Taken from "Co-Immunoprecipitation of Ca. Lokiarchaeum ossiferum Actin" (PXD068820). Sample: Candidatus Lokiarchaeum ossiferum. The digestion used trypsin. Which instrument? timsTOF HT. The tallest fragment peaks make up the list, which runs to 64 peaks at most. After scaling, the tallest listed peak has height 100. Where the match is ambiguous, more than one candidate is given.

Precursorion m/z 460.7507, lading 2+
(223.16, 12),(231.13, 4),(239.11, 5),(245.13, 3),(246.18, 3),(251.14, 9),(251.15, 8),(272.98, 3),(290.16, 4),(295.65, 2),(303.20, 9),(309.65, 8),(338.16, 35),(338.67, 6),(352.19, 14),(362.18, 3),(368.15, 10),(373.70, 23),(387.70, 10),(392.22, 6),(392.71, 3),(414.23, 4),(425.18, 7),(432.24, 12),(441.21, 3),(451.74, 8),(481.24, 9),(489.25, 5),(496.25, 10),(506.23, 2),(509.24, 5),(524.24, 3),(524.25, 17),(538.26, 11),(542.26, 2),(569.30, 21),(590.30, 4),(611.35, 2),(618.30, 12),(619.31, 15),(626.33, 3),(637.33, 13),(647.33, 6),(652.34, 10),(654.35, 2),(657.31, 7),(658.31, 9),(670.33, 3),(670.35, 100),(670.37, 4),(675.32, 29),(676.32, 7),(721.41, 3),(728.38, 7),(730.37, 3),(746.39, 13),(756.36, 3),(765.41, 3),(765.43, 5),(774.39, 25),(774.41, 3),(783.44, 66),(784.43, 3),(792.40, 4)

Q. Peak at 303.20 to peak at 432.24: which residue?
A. The spacing of 129.04 matches glutamate (E), whose residue mass is 129.04.

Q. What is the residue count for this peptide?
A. A total of 8 residues.

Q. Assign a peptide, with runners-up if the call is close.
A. HLTHEGVK
Est. probability: 0.99

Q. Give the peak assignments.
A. {"y2": 246.18, "y3": 303.20, "y4": 432.24, "y5": 569.30, "y6": 670.35, "y7": 783.44, "y7(2+)": 392.22, "b2": 251.15, "b3": 352.19, "b4": 489.25, "b4(2+)": 245.13, "b5": 618.30, "b5(2+)": 309.65, "b6": 675.32, "b6(2+)": 338.16, "b7": 774.39, "b7(2+)": 387.70, "y4-H2O": 414.23, "y6-H2O": 652.34, "y7-H2O": 765.43, "b6-H2O": 657.31, "a2": 223.16, "a5": 590.30, "a6": 647.33, "a7": 746.39, "precursor-H2O(2+)": 451.74, "internal-TH": 239.11, "internal-THE": 368.15, "internal-THEG": 425.18, "internal-LTHE": 481.24}

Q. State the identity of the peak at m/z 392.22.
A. m/z 392.22 is due to y7(2+), that is, the last 7 residues (LTHEGVK), charge 2+.

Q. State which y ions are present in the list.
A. y2, y3, y4, y5, y6 and y7.